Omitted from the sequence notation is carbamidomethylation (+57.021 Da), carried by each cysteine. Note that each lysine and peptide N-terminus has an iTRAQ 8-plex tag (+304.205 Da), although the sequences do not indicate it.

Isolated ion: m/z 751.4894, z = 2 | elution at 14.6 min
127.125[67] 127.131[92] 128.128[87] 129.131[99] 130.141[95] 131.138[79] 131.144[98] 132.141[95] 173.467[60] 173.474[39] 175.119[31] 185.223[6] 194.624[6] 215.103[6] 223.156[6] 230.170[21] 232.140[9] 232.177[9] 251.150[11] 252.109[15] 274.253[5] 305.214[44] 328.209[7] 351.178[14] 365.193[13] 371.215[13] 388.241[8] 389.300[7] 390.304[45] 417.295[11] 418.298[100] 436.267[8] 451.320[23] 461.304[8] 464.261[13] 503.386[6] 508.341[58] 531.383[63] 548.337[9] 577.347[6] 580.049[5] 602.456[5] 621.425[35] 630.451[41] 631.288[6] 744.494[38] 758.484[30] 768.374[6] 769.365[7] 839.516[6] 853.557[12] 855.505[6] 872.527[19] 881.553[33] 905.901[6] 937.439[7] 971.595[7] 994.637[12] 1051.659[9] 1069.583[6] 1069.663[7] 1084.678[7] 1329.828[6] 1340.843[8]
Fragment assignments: 451.320: y1 +K | 508.341: y2 +G | 621.425: y3 +L | 758.484: y4 +H | 872.527: y5 +N | 971.595: y6 +V | 1084.678: y7 +I | 418.298: b1 +I | 531.383: b2 +I | 630.451: b3 +V | 744.494: b4 +N | 881.553: b5 +H | 994.637: b6 +L | 1051.659: b7 +G | 855.505: y5-NH3 | 390.304: a1 | 503.386: a2 | 602.456: a3 | 853.557: a5 | 351.178: internal-VNH | 365.193: internal-NHL | 464.261: internal-IVNH | 305.214: cleaved tag
Candidate: IIVNHLGK
Reliability: 0.99
Could also be: none
Molecular formula: C55[13C]14H120N18[15N]2O16
Theoretical neutral mass: 1500.9602 Da
Error: +2.7 ppm
Share of listed intensity explained: 37%
Bond coverage: 7 of 7
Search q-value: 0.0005
Species: Saccharomyces cerevisiae
Precursor neutral mass: 1500.964 Da

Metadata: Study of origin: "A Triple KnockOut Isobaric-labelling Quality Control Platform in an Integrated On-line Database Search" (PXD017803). The sample derives from Saccharomyces cerevisiae. The study presents a quality control platform for isobaric-tag (TMTpro) quantification built on a Triple Knock-Out yeast digest standard, in which knockout channels reveal ratio compression from ion interference. Labelled standard digests are acquired with different acquisition methods to compare interference and instrument performance. Enzyme: trypsin. Fragmentation technique: HCD.